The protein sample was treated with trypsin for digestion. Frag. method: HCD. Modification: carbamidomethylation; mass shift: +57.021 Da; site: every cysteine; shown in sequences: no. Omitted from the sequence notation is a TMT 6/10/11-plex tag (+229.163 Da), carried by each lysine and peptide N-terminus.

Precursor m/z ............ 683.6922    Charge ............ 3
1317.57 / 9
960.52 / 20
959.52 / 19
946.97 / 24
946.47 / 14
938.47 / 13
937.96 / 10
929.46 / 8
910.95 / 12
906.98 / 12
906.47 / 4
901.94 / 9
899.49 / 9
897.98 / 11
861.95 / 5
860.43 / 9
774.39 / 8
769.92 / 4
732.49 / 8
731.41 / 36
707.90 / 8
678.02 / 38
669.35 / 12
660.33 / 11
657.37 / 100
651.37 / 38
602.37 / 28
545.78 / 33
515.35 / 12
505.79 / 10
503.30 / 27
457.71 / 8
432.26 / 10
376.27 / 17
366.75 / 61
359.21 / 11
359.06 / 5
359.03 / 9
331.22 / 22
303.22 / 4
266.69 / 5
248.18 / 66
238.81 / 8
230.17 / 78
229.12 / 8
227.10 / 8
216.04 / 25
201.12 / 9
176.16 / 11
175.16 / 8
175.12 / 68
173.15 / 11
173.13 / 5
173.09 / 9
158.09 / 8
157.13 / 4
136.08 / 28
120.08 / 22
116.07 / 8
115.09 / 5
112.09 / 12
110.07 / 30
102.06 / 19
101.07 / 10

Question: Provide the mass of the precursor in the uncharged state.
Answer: 2048.055 Da, i.e. (m/z − 1.00728) × 3.

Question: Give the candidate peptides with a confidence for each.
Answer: TTAVEIDY[+79.9663]DSLKR
Confidence: confident, 99%
Competing matches: -

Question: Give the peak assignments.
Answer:
230.17	intact tag
175.12	y1
366.75	y4++
678.02	prec-NH3+++
731.41	b5
545.78	y6++
602.37	b4
136.08	Y immonium
503.30	b3
216.04	Y(ph) immonium
331.22	b1
960.52	b7 13C
959.52	b7
102.06	E immonium
112.09	R-NH3 immonium
515.35	y2-NH3
432.26	b2
1317.57	b9
158.09	y1-NH3
929.46	b12-NH3++
732.49	y4
266.69	y2++
303.22	a1

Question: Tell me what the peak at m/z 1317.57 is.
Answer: m/z 1317.57 corresponds to b9, i.e. the first 9 residues (TTAVEIDYD), charge 1+.